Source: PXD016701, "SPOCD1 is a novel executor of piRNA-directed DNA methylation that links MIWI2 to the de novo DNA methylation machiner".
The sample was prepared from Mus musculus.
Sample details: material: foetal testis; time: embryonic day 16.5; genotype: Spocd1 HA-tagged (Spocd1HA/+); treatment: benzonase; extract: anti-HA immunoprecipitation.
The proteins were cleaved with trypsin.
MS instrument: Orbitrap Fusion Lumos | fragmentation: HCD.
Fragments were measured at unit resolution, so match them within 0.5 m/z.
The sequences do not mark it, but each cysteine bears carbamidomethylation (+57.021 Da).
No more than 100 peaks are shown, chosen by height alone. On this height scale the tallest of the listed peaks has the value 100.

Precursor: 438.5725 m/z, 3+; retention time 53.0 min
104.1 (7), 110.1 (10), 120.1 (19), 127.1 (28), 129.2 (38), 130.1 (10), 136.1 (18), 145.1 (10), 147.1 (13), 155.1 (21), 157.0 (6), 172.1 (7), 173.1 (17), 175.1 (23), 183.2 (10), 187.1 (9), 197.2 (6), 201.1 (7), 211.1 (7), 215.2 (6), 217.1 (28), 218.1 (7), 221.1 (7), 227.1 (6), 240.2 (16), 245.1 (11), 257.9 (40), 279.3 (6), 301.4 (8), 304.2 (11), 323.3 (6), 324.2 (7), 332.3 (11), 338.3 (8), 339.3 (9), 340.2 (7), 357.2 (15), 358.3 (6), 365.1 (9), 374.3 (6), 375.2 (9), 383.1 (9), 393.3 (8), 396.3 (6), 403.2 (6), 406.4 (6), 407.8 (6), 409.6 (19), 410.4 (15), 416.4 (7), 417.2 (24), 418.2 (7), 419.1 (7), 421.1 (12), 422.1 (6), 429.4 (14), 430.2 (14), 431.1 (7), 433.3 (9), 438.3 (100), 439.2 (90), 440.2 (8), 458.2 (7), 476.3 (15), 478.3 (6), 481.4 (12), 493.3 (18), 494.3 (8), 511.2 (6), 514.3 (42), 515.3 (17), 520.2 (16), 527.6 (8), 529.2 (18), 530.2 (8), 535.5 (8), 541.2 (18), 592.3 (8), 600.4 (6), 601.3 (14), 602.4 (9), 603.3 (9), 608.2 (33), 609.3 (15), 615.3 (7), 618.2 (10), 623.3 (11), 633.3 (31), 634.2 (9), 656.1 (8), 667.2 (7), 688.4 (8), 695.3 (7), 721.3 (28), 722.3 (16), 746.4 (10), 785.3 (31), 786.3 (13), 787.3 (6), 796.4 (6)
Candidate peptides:
#1 ATEKVPSSPLER | high, 99%
Modified residues: none
Calculated mass: 1312.6987 Da
Error: -2.3 ppm
Backbone bonds with an ion: 9 of 11
From protein: Condensin complex subunit 1 (Ncapd2, Q8K2Z4)
Residues: 750-761
Precursor neutral mass: 1312.696 Da
Order not fixed by the main ion series: A1-T2, E3-K4
Ion assignments: 514.3 y4 | 785.3 y7 | 417.2 y3 | 175.1 y1 | 155.1 b2-H2O | 529.2 b5 | 515.3 y4 isotope | 173.1 b2 | 357.2 b7++ | 601.3 y5 | 430.2 b4 | 786.3 y7 isotope | 304.2 y2 | 145.1 a2 | 393.3 y7++ | 688.4 y6 | 530.2 b5 isotope | 418.2 y3 isotope